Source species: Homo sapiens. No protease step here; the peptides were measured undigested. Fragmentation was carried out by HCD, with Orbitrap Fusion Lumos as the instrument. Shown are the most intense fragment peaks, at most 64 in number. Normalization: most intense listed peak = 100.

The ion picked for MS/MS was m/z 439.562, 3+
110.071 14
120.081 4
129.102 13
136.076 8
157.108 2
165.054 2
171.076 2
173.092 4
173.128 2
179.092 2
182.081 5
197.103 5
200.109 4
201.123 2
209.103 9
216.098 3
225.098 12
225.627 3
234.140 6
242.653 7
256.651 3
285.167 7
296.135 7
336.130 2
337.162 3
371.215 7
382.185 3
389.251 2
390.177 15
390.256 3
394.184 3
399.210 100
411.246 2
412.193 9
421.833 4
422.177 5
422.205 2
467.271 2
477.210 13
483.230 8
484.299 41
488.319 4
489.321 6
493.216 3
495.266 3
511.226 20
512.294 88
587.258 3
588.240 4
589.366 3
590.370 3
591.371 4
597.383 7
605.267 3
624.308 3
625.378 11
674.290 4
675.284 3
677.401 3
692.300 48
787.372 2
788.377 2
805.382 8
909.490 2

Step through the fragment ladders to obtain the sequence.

Precursor m/z 439.562 at 3+ works out to 1315.664 Da neutral mass.

The y series goes from the C-terminus, and its starting value is water plus a proton (19.018):
y1 182.081: +163.063 = Y
y3 390.177: +208.096 = a gap that may be A + H (this step gives no order)
y4 477.210: +87.033 = S
y5 605.267: +128.057 = Q
y6 692.300: +87.033 = S
y7 805.382: +113.082 = L/I
Going from the last y ion to the whole peptide (MH+): 511.29 = a gap, left open

b ions in order from the N-terminus, measured from a proton (1.007):
b2 285.167: +284.160 = a gap that may be Q + R (this step gives no order)
b3 399.210: +114.043 = N
b4 512.294: +113.084 = L/I
b5 625.378: +113.084 = L/I

Putting the steps together: [gap 284.160]NLLSQS[gap 208.096]Y. This is not a full sequence. L stands for leucine or isoleucine, which have the same mass.

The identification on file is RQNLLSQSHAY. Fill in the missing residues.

RQ accounts for the 284.160 gap (calc. 284.160).
HA accounts for the 208.096 gap (calc. 208.096).
Total: 1315.663 Da calculated, 1315.664 Da from the precursor.

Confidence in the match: very high
Peak identities: imm(H) (110.07), imm(Y) (136.08), int. LS-CO (173.13), y_1 (182.08), int. SH-CO (197.10), b_3++ (200.11), int. LS (201.12), int. HA (209.10), int. SQ (216.10), int. SH (225.10), b_4++ (256.65), b_2 (285.17), int. SHA (296.14), a_3 (371.22), b_3-NH3 (382.19), y_3 (390.18), b_3 (399.21), y_4 (477.21), a_4 (484.30), b_4-NH3 (495.27), b_4 (512.29), y_5-H2O (587.26), y_5-NH3 (588.24), a_5 (597.38), y_5 (605.27), b_5 (625.38), y_6-H2O (674.29), y_6 (692.30), y_7-H2O (787.37), y_7 (805.38), b_8-H2O (909.49)